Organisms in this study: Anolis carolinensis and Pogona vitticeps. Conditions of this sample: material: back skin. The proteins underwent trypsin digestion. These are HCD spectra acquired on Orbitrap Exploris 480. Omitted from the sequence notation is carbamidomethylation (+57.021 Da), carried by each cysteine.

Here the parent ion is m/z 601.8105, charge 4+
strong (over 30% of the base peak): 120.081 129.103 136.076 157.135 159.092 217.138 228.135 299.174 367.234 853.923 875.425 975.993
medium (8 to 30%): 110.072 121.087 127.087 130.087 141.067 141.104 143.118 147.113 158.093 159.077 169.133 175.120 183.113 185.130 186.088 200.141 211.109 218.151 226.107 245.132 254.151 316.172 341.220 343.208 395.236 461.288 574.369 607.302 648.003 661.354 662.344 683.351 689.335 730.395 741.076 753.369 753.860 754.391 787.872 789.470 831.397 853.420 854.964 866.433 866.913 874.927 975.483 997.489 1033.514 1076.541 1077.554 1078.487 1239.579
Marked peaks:
147.113  y1
218.151  y2
661.354  y6
975.483  y9
1076.541  y10
1239.579  y11
831.397  y14 2+
874.927  y15 2+
228.135  b2
299.174  b3
753.369  b20 3+
129.103  y1-H2O
130.087  y1-NH3
211.109  b2-NH3
395.236  b4-NH3
200.141  a2
316.172  int(ALM)
110.072  imm(H)
136.076  imm(Y)
159.092  imm(W)
875.425  y15 2+ iso1
Rank 1: LNALMISNK[+43.0058]HYTGAWDEAKAK (prob. 0.65); another sequence or form (prob. 0.35)